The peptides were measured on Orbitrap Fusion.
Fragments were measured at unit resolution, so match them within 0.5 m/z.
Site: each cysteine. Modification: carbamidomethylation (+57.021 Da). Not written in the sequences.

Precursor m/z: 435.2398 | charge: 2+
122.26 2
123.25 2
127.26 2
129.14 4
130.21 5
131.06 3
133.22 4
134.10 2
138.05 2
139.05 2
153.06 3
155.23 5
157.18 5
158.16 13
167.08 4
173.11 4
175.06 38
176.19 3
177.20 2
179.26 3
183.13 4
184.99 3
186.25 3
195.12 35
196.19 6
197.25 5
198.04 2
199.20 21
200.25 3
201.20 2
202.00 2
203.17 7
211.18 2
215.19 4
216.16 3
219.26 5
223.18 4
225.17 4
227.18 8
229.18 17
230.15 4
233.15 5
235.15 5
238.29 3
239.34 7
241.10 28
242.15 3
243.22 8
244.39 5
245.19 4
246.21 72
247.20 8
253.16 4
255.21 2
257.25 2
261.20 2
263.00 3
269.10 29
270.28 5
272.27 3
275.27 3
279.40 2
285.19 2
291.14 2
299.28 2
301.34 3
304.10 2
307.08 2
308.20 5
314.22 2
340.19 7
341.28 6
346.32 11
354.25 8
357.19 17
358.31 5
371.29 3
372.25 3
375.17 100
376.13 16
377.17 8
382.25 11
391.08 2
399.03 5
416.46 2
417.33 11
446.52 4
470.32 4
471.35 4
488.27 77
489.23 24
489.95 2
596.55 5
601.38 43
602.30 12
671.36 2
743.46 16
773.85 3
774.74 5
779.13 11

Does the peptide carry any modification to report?
Yep: acetylation on the N-terminus.

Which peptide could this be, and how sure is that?
1. [+42.0106]-ILPEEAR (confidence 0.90)

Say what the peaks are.
375.17	y3
246.21	y2
601.38	y5
175.06	y1
269.10	b2
241.10	a2
357.19	y3-H2O
229.18	y2-NH3
376.13	y3 isotope
158.16	y1-NH3
602.30	y5 isotope
358.31	y3-H2O isotope

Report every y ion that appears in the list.
y1, y2, y3 and y5.